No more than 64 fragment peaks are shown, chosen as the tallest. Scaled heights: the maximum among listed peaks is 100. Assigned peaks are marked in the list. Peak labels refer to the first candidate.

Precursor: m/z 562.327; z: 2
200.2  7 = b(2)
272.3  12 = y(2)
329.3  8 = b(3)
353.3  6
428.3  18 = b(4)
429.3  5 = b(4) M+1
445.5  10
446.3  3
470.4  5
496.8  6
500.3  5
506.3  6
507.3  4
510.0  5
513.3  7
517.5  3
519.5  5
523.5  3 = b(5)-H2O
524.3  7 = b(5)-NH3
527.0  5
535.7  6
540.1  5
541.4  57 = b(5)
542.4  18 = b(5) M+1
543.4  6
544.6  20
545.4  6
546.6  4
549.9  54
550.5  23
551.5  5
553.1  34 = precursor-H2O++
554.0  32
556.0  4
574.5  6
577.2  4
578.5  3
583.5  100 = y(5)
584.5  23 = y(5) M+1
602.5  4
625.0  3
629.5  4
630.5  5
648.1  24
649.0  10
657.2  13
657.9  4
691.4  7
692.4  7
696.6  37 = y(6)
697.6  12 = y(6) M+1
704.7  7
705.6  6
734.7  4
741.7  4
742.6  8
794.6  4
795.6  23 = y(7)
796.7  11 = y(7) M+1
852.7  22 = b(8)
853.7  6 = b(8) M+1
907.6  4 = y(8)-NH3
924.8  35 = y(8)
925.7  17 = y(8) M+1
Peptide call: AQEVLPTIPR (99%)
Modified residues: none
Cleavages seen: 5 of 9
Taxon: Selaginella moellendorffii
Order taken from the database: A1-Q2, P6-I8, P9-R10

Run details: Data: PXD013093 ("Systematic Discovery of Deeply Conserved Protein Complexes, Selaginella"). Source species: Selaginella moellendorffii. The sample: run type: fraction series; material: green tissue; extract: native protein extract, size exclusion chromatography; fraction: SEC fraction 12. The protease here was trypsin. Spectra were acquired on Orbitrap Fusion Lumos. Expect fragment mass errors of up to 0.5 m/z.